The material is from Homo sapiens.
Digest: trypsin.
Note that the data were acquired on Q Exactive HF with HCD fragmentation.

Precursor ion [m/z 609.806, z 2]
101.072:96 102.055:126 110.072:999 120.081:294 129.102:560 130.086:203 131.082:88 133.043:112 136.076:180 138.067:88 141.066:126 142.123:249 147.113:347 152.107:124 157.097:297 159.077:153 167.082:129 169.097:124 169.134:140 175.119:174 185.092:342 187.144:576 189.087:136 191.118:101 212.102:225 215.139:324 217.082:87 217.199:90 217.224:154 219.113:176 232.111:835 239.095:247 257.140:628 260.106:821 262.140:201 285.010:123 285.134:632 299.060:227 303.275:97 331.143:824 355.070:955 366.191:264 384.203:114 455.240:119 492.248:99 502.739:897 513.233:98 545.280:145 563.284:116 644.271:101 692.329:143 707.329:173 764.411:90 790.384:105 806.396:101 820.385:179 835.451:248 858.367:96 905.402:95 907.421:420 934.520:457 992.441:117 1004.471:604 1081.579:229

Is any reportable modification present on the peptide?
Negative.

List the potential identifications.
{"LTPSQEAMVDK": 0.99}

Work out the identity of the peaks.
{"imm. Q": 101.072, "imm. E": 102.055, "y1-18": 129.102, "y1-17": 130.086, "y1": 147.113, "a2": 187.144, "b2": 215.139, "y2": 262.140, "y4": 492.248, "y9^2": 502.739, "int. PSQEA": 513.233, "y5-18": 545.280, "y5": 563.284, "int. PSQEAM": 644.271, "y6": 692.329, "y7": 820.385, "y8": 907.421, "y9": 1004.471}
Probable co-eluting peptide: HFVALSTNTTK (2+), giving b2 285.134, b3 384.203, b4 455.240, y7 764.411, y8 835.451, y9 934.520